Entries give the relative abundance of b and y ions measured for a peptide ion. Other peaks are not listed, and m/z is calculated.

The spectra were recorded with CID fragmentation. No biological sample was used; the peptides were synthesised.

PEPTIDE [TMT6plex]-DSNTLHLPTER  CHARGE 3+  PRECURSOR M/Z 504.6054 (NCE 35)
175.1190	11	y1
251.6346	9	y4^2+
304.1616	2	y2
345.1971	4	b1
376.7061	33	y6^2+
405.2092	3	y3
432.2292	2	b2
433.2481	4	y7^2+
449.2350	100	b6^2+
483.7720	10	y8^2+
546.2721	7	b3
554.3034	5	b8^2+
584.3094	6	y10^2+
604.8273	2	b9^2+
615.3461	47	y5
647.3198	27	b4
669.3486	11	b10^2+
752.4050	32	y6
760.4039	65	b5
897.4628	1	b6
1010.5468	2	b7

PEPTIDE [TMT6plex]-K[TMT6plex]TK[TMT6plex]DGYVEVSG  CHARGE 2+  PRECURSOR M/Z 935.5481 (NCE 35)
587.4281	4	b1
609.3947	2	b5^2+
688.4758	1	b2
690.9263	19	b6^2+
740.4606	23	b7^2+
804.9819	100	b8^2+
854.5161	41	b9^2+
898.0320	20	b10^2+
1045.7336	1	b3
1160.7606	11	b4
1182.6204	1	y9
1283.6681	3	y10
1479.9138	1	b7

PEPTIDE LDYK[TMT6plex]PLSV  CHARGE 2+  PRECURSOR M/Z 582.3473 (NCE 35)
205.1183	5	y2
229.1183	2	b2
318.2024	1	y3
386.7601	4	y5^2+
392.1816	4	b3
415.2551	69	y4
423.7498	14	b5^2+
468.2918	13	y6^2+
480.2918	37	b6^2+
523.8078	75	b7^2+
525.8053	16	y7^2+
749.4395	100	b4
772.5130	8	y5
935.5764	4	y6
959.5764	10	b6
1050.6033	2	y7

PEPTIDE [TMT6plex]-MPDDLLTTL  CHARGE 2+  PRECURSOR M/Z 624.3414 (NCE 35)
233.1496	38	y2
334.1973	31	y3
361.2107	8	b1
447.2813	8	y4
458.2635	31	b2
573.2904	15	b3
801.4014	23	b5
887.4720	8	y8
914.4855	100	b6
1015.5331	92	b7

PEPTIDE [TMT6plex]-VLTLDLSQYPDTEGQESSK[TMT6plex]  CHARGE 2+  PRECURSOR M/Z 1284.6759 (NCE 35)
376.2757	3	y1
442.3227	8	b2
463.3078	4	y2
543.3704	14	b3
550.3398	14	y3
656.4544	13	b4
679.3824	9	y4
771.4814	95	b5
807.4410	2	y5
864.4624	35	y6
884.5654	33	b6
971.5975	24	b7
993.5050	7	y7
1064.0182	1	y17^2+
1094.5527	70	y8
1099.6560	39	b8
1209.5796	9	y9
1262.7194	69	b9
1306.6324	100	y10
1469.6957	48	y11
1474.7991	30	b11
1575.8468	2	b12
1597.7543	10	y12
1684.7864	24	y13
1704.8894	7	b13
1797.8704	35	y14
1889.9694	2	b15
1912.8973	10	y15